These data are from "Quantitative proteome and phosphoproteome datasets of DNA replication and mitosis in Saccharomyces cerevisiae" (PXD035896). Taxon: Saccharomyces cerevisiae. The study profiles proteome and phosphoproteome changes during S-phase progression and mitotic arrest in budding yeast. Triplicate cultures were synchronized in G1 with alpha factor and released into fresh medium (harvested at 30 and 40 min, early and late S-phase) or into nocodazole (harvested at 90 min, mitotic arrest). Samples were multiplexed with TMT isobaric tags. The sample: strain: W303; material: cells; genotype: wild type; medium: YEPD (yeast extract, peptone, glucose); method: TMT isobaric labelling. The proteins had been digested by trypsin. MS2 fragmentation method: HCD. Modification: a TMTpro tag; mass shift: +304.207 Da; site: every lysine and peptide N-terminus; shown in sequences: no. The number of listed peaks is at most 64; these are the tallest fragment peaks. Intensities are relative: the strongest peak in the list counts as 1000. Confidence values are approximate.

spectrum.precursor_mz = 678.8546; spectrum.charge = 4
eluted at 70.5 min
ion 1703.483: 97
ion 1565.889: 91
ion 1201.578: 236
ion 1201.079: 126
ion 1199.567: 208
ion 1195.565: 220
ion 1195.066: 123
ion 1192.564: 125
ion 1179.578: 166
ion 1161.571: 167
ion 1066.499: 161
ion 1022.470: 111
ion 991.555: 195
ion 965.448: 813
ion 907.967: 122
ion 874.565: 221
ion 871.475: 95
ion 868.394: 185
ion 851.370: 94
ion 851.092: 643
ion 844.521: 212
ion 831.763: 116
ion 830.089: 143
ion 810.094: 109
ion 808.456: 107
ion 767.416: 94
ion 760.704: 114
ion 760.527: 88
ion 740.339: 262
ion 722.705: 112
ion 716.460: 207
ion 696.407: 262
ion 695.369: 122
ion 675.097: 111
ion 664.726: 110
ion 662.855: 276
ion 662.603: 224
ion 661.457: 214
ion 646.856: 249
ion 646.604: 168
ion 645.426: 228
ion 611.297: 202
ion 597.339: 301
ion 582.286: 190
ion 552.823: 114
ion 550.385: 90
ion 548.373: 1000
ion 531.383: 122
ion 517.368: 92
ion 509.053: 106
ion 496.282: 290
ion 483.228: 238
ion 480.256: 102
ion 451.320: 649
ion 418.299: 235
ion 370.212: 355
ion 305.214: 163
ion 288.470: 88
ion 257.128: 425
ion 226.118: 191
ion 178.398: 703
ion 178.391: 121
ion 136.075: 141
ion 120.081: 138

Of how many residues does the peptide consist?
21 amino acid residues.

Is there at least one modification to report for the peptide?
Yes, as follows: oxidation on M6.

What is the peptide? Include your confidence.
ILNAQM[Oxidation]IESNVLTPQEMSAFR (99%)

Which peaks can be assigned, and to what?
120.081,immonium F
305.214,intact tag
418.299,b1
480.256,y4
483.228,y8 2+
531.383,b2
611.297,y5
645.426,b3
662.855,p-CH4SO 4+
716.460,b4
740.339,y6
844.521,b5
851.370,y7-NH3
868.394,y7
965.448,y8
991.555,b6
1066.499,y9
1161.571,y10-H2O
1179.578,y10

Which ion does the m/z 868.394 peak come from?
m/z: 868.394 | Ion: y7 | Description: the last 7 residues (QEMSAFR), charge 1+